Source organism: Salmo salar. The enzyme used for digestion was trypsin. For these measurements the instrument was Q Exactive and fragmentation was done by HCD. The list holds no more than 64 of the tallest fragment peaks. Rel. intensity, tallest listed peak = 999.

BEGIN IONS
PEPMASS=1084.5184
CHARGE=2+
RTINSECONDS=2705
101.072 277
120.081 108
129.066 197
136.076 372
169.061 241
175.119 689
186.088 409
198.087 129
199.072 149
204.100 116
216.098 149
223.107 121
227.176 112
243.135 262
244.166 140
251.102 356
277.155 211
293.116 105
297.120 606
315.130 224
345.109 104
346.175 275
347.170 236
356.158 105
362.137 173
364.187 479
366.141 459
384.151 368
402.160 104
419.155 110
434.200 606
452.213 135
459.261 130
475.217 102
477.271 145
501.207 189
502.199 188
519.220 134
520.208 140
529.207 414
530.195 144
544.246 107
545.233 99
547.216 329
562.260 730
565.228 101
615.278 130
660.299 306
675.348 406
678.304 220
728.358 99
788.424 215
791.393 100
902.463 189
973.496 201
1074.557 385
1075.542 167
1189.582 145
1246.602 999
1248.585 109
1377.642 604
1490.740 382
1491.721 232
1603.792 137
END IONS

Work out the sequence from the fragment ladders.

With m/z 1084.5184 and charge 2+, the precursor has a neutral mass of 2167.022 Da.

y ladder as read from the C-terminus, with water plus a proton (19.018) as the base:
y1 175.119: +156.101 = R
y3 347.170: +172.051 = a gap, perhaps D + G
y4 434.200: +87.030 = S
y5 562.260: +128.060 = Q
y6 675.348: +113.088 = L/I
y7 788.424: +113.076 = L/I
y8 902.463: +114.039 = N
y9 973.496: +71.033 = A
y10 1074.557: +101.061 = T
y11 1189.582: +115.025 = D
y12 1246.602: +57.020 = G
y13 1377.642: +131.040 = M
y14 1490.740: +113.098 = L/I
How far from the last y ion to MH+? 677.29 = a gap, not read here

b ions: N-terminus first, starting mass one proton (1.007):
b? 315.130: +314.123 = a gap, perhaps Q + W
b? 402.160: +87.030 = S
b? 565.228: +163.068 = Y
b? 678.304: +113.076 = L/I
b? 791.393: +113.089 = L/I

These steps get as far as (314.123 Da)SYLLMGDTANLLQS(172.051 Da)R, leaving the gaps open. L is written for L/I.

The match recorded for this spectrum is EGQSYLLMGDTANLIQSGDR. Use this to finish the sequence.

EGQ weighs 314.123, for the gap of 314.123.
GD weighs 172.048, for the gap of 172.051.
Calculated mass 2167.022 Da; observed 2167.022 Da.

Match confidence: confident, 99%
Peaks accounted for: 101.072 [Q immonium], 136.076 [Y immonium], 169.061 [b2-H2O], 175.119 [y1], 186.088 [GQ internal], 198.087 [QS-H2O internal], 216.098 [QS internal], 223.107 [SY-CO internal], 227.176 [LL internal], 251.102 [SY internal], 277.155 [YL internal], 297.120 [b3-H2O], 315.130 [b3], 346.175 [SYL-H2O internal], 347.170 [y3], 364.187 [SYL internal], 384.151 [b4-H2O], 402.160 [b4], 434.200 [y4], 477.271 [SYLL internal], 544.246 [y5-H2O], 545.233 [y5-NH3], 547.216 [b5-H2O], 562.260 [y5], 565.228 [b5], 660.299 [b6-H2O], 675.348 [y6], 678.304 [b6], 788.424 [y7], 791.393 [b7], 902.463 [y8], 973.496 [y9], 1074.557 [y10], 1189.582 [y11], 1246.602 [y12], 1377.642 [y13], 1490.740 [y14], 1603.792 [y15]